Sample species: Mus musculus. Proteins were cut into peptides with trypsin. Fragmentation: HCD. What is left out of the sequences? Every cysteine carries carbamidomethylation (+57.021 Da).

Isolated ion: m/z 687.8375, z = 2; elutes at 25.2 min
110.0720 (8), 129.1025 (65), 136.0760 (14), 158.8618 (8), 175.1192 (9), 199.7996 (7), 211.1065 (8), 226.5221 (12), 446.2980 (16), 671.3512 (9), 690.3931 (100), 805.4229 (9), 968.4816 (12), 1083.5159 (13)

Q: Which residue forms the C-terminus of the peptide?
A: R (arginine).

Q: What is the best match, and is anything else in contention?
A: {"KYDYDPSFAIR": "very high, 99%"}

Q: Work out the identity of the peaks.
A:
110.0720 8 ?
129.1025 65 ?
136.0760 14 Y immonium
158.8618 8 ?
175.1192 9 y1
199.7996 7 ?
211.1065 8 ?
226.5221 12 ?
446.2980 16 ?
671.3512 9 ?
690.3931 100 y6
805.4229 9 y7
968.4816 12 y8
1083.5159 13 y9

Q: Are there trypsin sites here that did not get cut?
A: Yes, 1: after K1.

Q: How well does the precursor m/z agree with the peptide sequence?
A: The error is -0.8 ppm, given a calculated m/z of 687.8381.

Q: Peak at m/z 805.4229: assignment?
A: The ion y7 gives the peak at m/z 805.4229; it corresponds to the last 7 residues (DPSFAIR), charge 1+.

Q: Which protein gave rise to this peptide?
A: 5'-nucleotidase domain containing 2 (Nt5dc2, A0A2I3BR81), residues 142 to 152.